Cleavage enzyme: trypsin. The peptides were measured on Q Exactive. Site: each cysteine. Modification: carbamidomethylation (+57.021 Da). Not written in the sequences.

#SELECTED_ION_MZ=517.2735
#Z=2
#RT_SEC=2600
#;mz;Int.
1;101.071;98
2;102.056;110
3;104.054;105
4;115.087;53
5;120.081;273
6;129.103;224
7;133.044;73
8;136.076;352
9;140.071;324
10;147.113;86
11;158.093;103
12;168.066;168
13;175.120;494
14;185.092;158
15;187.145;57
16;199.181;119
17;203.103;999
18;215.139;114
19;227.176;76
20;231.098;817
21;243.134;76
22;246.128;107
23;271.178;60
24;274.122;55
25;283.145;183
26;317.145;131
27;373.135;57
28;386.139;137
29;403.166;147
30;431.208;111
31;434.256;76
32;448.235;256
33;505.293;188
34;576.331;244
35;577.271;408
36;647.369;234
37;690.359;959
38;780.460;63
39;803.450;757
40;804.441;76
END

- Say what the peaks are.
  175.120 y1 +R, 448.235 y3 +CI, 577.271 y4 +E, 690.359 y5 +L, 803.450 y6 +I, 231.098 b2 +TE, 158.093 y1-17, 271.178 y2-17, 431.208 y3-17, 203.103 a2, 199.181 int. IL-28, 215.139 int. EI-28, 227.176 int. IL, 243.134 int. EI, 246.128 int. CI-28, 274.122 int. CI, 403.166 int. LEC, 102.056 imm(E), 133.044 imm(C(cam))

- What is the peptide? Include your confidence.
  TEILECIR
Match confidence: secure, 99%
Alternative assignments: none

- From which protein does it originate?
  ribose-phosphate diphosphokinase (HMPREF9195_00890, A0AA87NSQ1, Treponema medium), residues 99 to 106.

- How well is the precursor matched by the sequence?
  Taking 517.2710 as the calculated m/z, the error equals +4.9 ppm.